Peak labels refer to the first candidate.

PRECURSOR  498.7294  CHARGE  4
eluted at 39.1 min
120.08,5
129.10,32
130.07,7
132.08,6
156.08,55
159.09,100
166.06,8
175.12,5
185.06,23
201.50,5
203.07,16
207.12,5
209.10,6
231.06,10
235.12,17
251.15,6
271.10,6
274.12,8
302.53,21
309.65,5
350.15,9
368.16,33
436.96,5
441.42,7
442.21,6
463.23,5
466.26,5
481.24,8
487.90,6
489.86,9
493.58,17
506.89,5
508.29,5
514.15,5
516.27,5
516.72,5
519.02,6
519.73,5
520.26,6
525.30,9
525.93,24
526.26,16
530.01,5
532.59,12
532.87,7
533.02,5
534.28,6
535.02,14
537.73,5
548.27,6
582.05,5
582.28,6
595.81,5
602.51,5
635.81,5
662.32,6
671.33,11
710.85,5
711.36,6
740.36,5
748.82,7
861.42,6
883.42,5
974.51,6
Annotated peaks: 156.08 y1 | 271.10 y2 | 368.16 y3 | 481.24 y4 | 309.65 y5++ | 883.42 y7 | 442.21 y7++ | 635.81 y10++ | 671.33 y11++ | 493.58 y12+++ | 525.93 y13+++ | 231.06 b2 | 350.15 y3-H2O | 463.23 y4-H2O | 662.32 y11-H2O++ | 203.07 a2 | 207.12 internal PH-CO | 209.10 internal HA | 235.12 internal PH | 251.15 internal HL | 516.27 internal LHHQ | 159.09 imm W
Proposed sequence: DDWPHAHLHHQHLPDH
How sure: very strong
Modifications: none
Calculated mass: 1990.8935 Da
Explained intensity: 52%
Backbone bonds with an ion: 11 of 15
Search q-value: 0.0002
Species: Trichoplusia ni

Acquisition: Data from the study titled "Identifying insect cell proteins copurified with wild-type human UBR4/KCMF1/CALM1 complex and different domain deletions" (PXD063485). This one is from Trichoplusia ni. Complexes overexpressed in High Five cells, purified by HisTrap and size-exclusion chromatography; in-solution urea denaturation, DTT/IAA, digestion with trypsin, LysC or AspN (semi-specific N-terminal search); Orbitrap Exploris 480. The sample: strain: High Five cells; material: purified recombinant human UBR4/KCMF1/CALM1 complex with copurified insect proteins; extract: HisTrap affinity and size-exclusion purification. Digestion was done with Asp-N. How were the spectra acquired? On Orbitrap Exploris 480, using HCD.